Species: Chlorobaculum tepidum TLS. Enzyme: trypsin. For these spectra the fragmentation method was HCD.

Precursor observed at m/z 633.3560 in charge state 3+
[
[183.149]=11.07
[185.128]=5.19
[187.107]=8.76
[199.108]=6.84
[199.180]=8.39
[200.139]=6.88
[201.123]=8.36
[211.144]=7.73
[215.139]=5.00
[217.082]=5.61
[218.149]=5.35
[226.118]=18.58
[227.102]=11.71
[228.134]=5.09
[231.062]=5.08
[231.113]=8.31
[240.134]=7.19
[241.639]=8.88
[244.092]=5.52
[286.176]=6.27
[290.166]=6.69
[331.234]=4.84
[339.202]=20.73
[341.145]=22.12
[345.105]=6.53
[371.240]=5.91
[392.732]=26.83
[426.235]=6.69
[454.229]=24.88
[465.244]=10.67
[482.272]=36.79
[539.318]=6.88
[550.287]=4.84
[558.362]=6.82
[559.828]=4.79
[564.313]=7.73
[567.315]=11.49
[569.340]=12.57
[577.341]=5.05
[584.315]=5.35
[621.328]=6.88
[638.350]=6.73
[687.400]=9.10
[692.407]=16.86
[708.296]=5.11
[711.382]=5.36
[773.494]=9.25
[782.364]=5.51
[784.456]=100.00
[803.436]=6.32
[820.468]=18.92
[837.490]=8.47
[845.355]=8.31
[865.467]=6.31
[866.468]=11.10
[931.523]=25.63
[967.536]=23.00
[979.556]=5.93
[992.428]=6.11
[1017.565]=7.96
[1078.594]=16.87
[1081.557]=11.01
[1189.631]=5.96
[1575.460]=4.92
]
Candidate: KQPQPLQFFPENLLAK
Match confidence: very strong
Calculated monoisotopic mass: 1897.0462 Da | Precursor mass error: +0.0 ppm | Matched intensity: 72% | Backbone bonds with an ion: 10 of 15 | Protein's organism: Chlorobaculum tepidum | Measured neutral mass: 1897.046 Da
Peaks accounted for:
- 183.149: internal PL-CO
- 185.128: internal LA
- 199.108: internal PE-CO
- 200.139: y2-H2O
- 201.123: y2-NH3
- 211.144: internal PL
- 218.149: y2
- 226.118: internal QP
- 227.102: internal PE
- 228.134: internal NL
- 240.134: b2-NH3
- 241.639: b4++
- 244.092: internal EN
- 290.166: b5++
- 331.234: y3
- 339.202: internal QPL
- 341.145: internal PEN
- 392.732: y7++
- 454.229: internal PENL
- 465.244: b4-NH3
- 482.272: b4
- 558.362: y5
- 564.313: internal PQPLQ
- 567.315: internal PENLL
- 638.350: internal PENLLA
- 687.400: y6
- 692.407: b6
- 711.382: internal PQPLQF
- 784.456: y7
- 803.436: b7-NH3
- 820.468: b7
- 931.523: y8
- 967.536: b8
- 1078.594: y9
- 1189.631: y10-NH3